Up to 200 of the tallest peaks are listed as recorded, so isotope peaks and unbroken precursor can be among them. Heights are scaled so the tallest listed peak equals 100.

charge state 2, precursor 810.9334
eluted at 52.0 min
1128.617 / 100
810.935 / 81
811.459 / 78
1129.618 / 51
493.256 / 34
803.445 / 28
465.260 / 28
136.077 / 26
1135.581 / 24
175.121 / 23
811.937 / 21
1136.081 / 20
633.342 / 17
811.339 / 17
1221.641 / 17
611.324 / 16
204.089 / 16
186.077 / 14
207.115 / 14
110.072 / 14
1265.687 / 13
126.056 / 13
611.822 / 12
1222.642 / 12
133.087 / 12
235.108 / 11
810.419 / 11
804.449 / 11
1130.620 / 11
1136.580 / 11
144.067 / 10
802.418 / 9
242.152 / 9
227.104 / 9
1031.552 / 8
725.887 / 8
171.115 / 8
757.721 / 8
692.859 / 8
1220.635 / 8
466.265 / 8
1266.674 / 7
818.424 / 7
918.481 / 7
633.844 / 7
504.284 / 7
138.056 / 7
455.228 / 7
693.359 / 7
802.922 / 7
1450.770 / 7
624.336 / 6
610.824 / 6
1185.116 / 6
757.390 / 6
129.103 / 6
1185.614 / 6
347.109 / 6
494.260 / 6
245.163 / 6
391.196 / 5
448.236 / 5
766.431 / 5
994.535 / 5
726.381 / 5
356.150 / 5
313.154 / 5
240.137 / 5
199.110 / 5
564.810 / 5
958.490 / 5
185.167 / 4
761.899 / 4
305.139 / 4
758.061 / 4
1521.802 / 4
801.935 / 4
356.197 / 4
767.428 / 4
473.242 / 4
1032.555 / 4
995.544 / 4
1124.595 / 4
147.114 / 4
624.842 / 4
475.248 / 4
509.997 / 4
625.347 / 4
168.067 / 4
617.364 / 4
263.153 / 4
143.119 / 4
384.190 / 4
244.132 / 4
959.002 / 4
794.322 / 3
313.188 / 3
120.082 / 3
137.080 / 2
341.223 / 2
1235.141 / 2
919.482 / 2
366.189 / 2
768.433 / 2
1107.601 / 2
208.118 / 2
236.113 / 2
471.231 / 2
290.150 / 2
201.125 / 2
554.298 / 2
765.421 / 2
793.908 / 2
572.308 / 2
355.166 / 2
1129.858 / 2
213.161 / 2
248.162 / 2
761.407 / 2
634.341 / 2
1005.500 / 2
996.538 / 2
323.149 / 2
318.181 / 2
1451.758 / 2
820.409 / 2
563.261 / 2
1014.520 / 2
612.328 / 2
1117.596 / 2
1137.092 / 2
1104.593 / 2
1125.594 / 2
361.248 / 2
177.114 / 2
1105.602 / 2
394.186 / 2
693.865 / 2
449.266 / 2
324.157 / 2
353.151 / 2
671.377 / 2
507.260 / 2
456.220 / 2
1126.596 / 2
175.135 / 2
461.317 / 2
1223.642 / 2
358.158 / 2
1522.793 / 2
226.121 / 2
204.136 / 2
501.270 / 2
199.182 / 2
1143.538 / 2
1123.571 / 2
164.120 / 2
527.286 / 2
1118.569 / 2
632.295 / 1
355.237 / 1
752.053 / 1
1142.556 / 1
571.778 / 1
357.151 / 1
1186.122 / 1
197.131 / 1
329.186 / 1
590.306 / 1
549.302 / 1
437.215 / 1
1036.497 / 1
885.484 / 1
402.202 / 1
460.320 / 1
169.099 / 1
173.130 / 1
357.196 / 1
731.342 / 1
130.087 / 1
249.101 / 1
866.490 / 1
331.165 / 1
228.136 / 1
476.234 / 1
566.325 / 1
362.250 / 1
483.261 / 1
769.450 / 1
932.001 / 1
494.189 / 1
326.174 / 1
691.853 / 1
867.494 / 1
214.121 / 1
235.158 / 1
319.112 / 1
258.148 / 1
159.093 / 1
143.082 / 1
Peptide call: VAGQHPLDWLLTDR (99%)
PTMs: none
Formula: C73H113N21O21
Calculated mass: 1619.8420 Da
Matched intensity: 44%
Bond coverage: 13 of 13
From protein: BMP/retinoic acid-inducible neural-specific protein 2 (BRINP2, Q9C0B6)
Order taken from the database: none
Peaks accounted for: imm(H) (110.072), a(2) (143.119), imm(W) (159.093), b(2) (171.115), y(1) (175.121), b(3) (228.136), y(2) (290.150), internal GQH (323.149), internal PLD (326.174), b(4) (356.197), y(3) (391.196), internal AGQH (394.186), a(5) (465.260), a(5) 13C (466.265), b(5)-H2O (475.248), b(5)-NH3 (476.234), b(5) (493.256), b(5) 13C (494.260), y(4) (504.284), y(9)^2 (564.810), b(6)-H2O (572.308), b(6) (590.306), y(5) (617.364), y(10)-H2O^2 (624.336), y(10)-H2O^2 13C (624.842), y(10)-H2O^2 13C2 (625.347), y(10)^2 (633.342), y(10)^2 13C (633.844), y(10)^2 13C2 (634.341), y(12)^2 (725.887), y(13)^2 (761.407), parent-H2O^2 (801.935), parent-NH3^2 (802.418), parent-NH3^2 13C (802.922), y(6) (803.445), y(6) 13C (804.449), parent^2 (810.935), b(8) (818.424), y(7) (918.481), y(7) 13C (919.482), y(8)-NH3 (1014.520), y(8) (1031.552), y(8) 13C (1032.555), b(10) (1117.596), y(9) (1128.617), y(9) 13C (1129.618), y(9) 13C2 (1130.620), y(10) (1265.687), y(12) (1450.770), y(13) (1521.802), y(13) 13C (1522.793)

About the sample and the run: The biological material was derived from Homo sapiens. Spectra were acquired by HCD fragmentation.